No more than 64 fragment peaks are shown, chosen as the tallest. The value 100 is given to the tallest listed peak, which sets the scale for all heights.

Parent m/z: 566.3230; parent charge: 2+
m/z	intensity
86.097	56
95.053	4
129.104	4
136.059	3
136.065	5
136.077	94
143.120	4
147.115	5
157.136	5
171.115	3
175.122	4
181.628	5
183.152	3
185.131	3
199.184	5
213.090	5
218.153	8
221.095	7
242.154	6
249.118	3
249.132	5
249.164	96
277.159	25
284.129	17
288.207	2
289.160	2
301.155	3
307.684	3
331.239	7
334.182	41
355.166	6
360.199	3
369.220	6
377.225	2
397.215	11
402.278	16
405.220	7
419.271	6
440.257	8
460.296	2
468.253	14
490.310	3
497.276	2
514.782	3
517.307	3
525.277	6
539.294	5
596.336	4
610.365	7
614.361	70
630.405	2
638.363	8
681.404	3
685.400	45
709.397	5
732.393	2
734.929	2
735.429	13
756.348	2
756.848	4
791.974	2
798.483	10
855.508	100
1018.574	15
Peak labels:
147.115: y1 +K
218.153: y2 +A
331.239: y3 +L
402.278: y4 +A
517.307: y5 +D
614.361: y6 +P
307.684: y6^2+
685.400: y7 +A
798.483: y8 +L
855.508: y9 +G
1018.574: y10 +Y
277.159: b2 +LY
334.182: b3 +G
129.104: y1-H2O
249.164: a2
143.120: GL-CO internal
157.136: LA-CO internal
171.115: GL internal
185.131: LA internal
213.090: PD internal
221.095: YG internal
242.154: GLA internal
284.129: APD internal
355.166: APDA internal
397.215: LAPD internal
405.220: YGLA internal
468.253: PDALA internal
86.097: imm(L/I)
136.077: imm(Y)
Leading candidate: LYGLAPDALAK
Est. probability: 0.99
Modified residues: none; Precursor error: -1.9 ppm; Bonds covered: 10 of 10; Peptide ends: one end was not made by the enzyme

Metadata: organism=Arabidopsis thaliana. Experimental condition: genotype: DCS3 overexpression (HA tag); treatment: immunoprecipitation bait DCS3 (HA tag). The protease here was trypsin. Acquisition: HCD on Orbitrap Fusion.